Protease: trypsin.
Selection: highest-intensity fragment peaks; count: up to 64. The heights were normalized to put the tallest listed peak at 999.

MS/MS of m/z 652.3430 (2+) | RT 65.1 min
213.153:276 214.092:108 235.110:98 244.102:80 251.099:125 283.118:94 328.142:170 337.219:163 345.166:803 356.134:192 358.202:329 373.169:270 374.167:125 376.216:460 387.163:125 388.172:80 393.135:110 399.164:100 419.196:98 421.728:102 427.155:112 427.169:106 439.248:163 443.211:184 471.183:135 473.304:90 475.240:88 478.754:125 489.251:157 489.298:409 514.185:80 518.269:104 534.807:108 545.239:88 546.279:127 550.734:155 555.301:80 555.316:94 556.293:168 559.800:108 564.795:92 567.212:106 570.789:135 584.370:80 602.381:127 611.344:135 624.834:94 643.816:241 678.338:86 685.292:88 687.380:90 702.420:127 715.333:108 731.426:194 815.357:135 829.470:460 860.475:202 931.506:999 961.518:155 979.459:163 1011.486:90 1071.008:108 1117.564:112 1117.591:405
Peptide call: WWAEEILQTK
Confidence: 0.90
Alternatives: n/a
Modifications: none
Chemical formula: C62H90N14O17
Mass error: +8.1 ppm
Bonds covered: 7 of 9
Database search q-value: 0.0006
Order taken from the database: Q8-K10
Explained peaks:
345.166  a2
358.202  y3-H2O
373.169  b2
376.216  y3
387.163  int(WAE)
421.728  y7-H2O^2
443.211  int(AEEI)
489.298  y4
584.370  y5-H2O
602.381  y5
643.816  prec-NH3^2
731.426  y6
815.357  b6
860.475  y7
931.506  y8
1117.591  y9